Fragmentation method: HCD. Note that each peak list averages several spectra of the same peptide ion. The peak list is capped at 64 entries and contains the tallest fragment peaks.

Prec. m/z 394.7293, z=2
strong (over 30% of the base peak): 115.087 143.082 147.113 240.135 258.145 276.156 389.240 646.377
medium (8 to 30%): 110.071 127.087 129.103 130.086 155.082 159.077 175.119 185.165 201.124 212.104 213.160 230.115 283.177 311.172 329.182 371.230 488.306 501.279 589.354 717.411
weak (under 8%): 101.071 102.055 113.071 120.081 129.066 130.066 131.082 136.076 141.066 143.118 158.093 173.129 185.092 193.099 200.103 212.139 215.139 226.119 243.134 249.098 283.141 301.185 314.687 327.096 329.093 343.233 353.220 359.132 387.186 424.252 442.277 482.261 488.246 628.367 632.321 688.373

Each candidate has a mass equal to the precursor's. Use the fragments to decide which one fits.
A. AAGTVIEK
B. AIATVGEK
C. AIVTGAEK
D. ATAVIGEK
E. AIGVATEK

A, sequence AAGTVIEK. Matches (b and y ions) = 9 for A, 3 for B, 4 for C, 3 for D and 3 for E.

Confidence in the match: 99%
Peak identities:
- 101.071: internal-AG-CO
- 102.055: immonium E
- 115.087: a2
- 129.066: internal-AG
- 129.103: y1-H2O
- 130.086: y1-NH3
- 131.082: internal-GT-CO
- 141.066: internal-GT-H2O
- 143.082: b2
- 147.113: y1
- 159.077: internal-GT
- 173.129: internal-TV-CO
- 185.165: internal-VI-CO
- 200.103: b3
- 201.124: internal-TV
- 212.104: internal-AGT-H2O
- 213.160: internal-VI
- 215.139: internal-IE-CO
- 230.115: internal-AGT
- 243.134: internal-IE
- 258.145: y2-H2O
- 276.156: y2
- 283.141: b4-H2O
- 314.687: y6-H2O++
- 329.182: internal-AGTV
- 371.230: y3-H2O
- 389.240: y3
- 488.306: y4
- 589.354: y5
- 628.367: y6-H2O
- 646.377: y6
- 717.411: y7